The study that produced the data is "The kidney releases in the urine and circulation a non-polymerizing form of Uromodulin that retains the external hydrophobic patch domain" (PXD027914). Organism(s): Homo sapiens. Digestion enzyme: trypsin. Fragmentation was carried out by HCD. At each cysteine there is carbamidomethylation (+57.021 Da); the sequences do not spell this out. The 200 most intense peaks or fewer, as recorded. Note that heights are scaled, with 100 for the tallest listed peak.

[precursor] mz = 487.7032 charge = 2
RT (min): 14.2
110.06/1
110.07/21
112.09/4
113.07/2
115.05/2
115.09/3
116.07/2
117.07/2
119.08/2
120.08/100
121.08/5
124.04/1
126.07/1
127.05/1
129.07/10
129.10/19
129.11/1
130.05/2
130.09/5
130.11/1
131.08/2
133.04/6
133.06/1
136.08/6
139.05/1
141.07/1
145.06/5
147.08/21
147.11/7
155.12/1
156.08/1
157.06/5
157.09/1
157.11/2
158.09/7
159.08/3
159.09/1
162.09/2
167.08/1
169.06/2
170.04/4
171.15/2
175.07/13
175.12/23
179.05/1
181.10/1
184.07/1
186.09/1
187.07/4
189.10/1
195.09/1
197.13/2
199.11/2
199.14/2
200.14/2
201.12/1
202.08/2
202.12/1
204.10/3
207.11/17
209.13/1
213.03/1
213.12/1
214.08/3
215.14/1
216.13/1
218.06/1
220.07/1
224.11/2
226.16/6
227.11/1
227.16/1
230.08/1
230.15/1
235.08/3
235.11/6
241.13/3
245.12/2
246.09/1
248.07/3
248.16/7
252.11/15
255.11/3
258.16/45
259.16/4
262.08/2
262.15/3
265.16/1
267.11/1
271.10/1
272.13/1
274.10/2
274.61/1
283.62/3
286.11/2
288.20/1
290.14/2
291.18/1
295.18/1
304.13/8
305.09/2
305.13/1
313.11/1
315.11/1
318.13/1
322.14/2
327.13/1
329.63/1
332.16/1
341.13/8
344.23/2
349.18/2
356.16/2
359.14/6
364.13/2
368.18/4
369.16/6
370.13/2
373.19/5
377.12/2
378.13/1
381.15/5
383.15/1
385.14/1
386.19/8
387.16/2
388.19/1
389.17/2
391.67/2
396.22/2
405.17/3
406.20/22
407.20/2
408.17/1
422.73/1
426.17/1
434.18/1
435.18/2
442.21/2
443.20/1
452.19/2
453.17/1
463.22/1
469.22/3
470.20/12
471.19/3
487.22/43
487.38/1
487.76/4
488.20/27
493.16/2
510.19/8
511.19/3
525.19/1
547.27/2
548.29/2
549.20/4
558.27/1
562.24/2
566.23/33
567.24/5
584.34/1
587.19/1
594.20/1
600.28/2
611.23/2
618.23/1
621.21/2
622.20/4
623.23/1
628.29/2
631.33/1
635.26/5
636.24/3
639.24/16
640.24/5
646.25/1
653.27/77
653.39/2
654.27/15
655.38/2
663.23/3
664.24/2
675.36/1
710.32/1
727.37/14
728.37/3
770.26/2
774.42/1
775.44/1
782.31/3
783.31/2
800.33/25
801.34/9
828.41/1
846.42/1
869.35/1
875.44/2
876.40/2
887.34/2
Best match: SSFSCGSSR
Confidence in the match: very strong
Elemental formula: C37H59N13O16S | Calculated monoisotopic mass: 973.3923 Da | Error: -0.5 ppm | Explained intensity: 45% | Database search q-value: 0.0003 | Source protein: Keratin, type II cuticular Hb5 (KRT85, P78386) | Position in protein: 494-502 | Neutral mass: 973.392 Da | Peptide ends: one end was not made by the enzyme
Fragment matches:
ion	m/z
immonium F	120.08
y6+	653.27
y5+	566.23
y7+	800.33
y1+	175.12
y4+	406.20
a2+	147.08
internal SF-CO	207.11
y6+ isotope	654.27
b2+	175.07
y7+ isotope	801.34
b3-H2O+	304.13
y1-NH3+	158.09
immonium C(cam)	133.04
internal SF	235.11
y5+ isotope	567.24
internal GS	145.06
immonium F isotope	121.08
b2-H2O+	157.06
y6-H2O+	635.26
immonium R-NH3	112.09
y6-NH3+	636.24
y2+	262.15
y5++	283.62
internal SC	248.07
y3+	349.18
y2-NH3+	245.12
y1-H2O+	157.11
internal GS-CO	117.07
y7-H2O++	391.67
b3+	322.14
internal GS-H2O	127.05
immonium R	129.11
y4-H2O+	388.19
internal CG	218.06
internal SC-CO	220.07
y3-NH3+	332.16
y5-H2O++	274.61
y6-H2O++	318.13